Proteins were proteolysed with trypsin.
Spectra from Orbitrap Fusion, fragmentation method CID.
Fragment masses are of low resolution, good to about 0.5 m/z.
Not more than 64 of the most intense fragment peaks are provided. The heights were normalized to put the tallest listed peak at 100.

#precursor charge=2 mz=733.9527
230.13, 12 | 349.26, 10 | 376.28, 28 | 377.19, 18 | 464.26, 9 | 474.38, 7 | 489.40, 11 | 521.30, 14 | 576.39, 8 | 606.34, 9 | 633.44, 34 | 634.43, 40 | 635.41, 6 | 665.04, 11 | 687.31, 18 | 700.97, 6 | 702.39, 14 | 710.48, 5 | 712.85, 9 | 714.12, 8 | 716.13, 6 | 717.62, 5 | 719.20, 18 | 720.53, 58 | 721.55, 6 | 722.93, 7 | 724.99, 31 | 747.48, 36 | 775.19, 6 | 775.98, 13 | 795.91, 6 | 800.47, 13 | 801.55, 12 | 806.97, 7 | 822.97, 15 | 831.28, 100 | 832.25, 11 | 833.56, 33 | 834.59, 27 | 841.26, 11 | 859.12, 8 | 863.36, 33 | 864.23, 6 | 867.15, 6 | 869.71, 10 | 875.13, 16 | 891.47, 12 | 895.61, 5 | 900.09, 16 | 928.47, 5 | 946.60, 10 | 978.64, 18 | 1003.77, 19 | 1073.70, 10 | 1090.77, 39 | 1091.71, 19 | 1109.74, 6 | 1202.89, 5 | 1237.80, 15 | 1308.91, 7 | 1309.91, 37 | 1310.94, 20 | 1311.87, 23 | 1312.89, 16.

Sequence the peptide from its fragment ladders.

Charge 2+ and m/z 733.9527 put the neutral mass of the precursor at 1465.891 Da.

y ions in order from the C-terminus, measured from water plus a proton (19.018):
y1 376.28: +357.26 = K(+229.16)
y2 489.40: +113.12 = L/I
y3 576.39: +86.99 = S
y4 633.44: +57.05 = G
y5 720.53: +87.09 = S
y6 833.56: +113.03 = L/I
y7 946.60: +113.04 = L/I
y8 1003.77: +57.17 = G
y9 1090.77: +87.00 = S
Remainder from the last y ion to MH+: 376.13 = F with the terminal +229.16

b-ion series, N-terminus onward, starting at 1.007 (a proton):
b2 464.26: +463.25 = possibly A + Y, or F + S, or H + P, or M(+15.99) + S, after taking off the terminal +229.16
b3 521.30: +57.04 = G
b4 634.43: +113.13 = L/I
b5 747.48: +113.05 = L/I
b6 834.59: +87.11 = S
b7 891.47: +56.88 = G
b8 978.64: +87.17 = S
b9 1091.71: +113.07 = L/I
Remainder from the last b ion to MH+ minus water: 357.18 = K(+229.16)

The sequence assigned to this spectrum is (+229.16)-FSGLLSGSIK(+229.16), and its computed mass is 1465.891 Da. Note that the steps do not separate L from I.

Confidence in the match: 99%
Ion assignments: 349.26 (a1) | 376.28 (y1) | 464.26 (b2) | 489.40 (y2) | 521.30 (b3) | 576.39 (y3) | 606.34 (a4) | 633.44 (y4) | 634.43 (b4) | 635.41 (b4 13C) | 720.53 (y5) | 721.55 (y5 13C) | 724.99 (p-H2O²⁺) | 747.48 (b5) | 833.56 (y6) | 834.59 (b6) | 891.47 (b7) | 946.60 (y7) | 978.64 (b8) | 1003.77 (y8) | 1073.70 (b9-H2O or y9-NH3) | 1090.77 (y9) | 1091.71 (b9)